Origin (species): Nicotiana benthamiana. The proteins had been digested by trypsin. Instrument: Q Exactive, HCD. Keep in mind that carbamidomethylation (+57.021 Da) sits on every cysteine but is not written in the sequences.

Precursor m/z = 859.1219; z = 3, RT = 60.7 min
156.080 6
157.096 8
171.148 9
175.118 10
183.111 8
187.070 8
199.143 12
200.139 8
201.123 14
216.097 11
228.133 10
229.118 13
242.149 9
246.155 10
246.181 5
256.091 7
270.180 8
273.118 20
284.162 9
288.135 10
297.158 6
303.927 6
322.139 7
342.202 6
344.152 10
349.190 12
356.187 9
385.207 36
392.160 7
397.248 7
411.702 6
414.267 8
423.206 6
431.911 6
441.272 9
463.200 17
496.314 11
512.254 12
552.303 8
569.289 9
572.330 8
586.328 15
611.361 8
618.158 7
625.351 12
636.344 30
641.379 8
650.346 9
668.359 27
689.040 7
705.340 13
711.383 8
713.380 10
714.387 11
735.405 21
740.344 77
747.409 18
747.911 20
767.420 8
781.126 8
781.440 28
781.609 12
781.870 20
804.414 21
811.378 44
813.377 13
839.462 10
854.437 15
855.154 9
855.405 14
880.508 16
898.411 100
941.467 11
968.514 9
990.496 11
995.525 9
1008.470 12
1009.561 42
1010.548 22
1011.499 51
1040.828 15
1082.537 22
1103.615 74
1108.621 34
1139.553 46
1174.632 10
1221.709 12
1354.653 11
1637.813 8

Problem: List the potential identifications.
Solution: VGLDPSVLVEVISQGAISAPMYAMK (prob. 99%)

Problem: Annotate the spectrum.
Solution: 898.411: y8, 740.344: y6, 1011.499: y9, 1139.553: y11, 811.378: y7, 1009.561: b10, 385.207: b4, 1108.621: b11, 781.440: b8, 668.359: b7, 1082.537: y10, 273.118: internal SQG, 463.200: internal APMY, 880.508: b9, 201.123: internal IS, 229.118: internal LD, 512.254: y4, 1221.709: b12, 625.351: internal PSVLVE, 349.190: y3, 1354.653: y13, 496.314: internal PSVLV, 216.097: internal SQ, 344.152: internal SQGA, 569.289: b6, 650.346: b7-H2O, 995.525: y19-NH3++, 441.272: internal VLVE, 284.162: internal PSV, 242.149: internal GAI, 270.180: b3, 183.111: internal IS-H2O, 157.096: b2, 392.160: internal PMY, 342.202: internal LVE

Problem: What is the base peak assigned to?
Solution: That's y8 at m/z 898.411, in other words the last 8 residues (SAPMYAMK), charge 1+.

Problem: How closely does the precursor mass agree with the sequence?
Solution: The computed m/z is 859.1219; the error is therefore +0.1 ppm.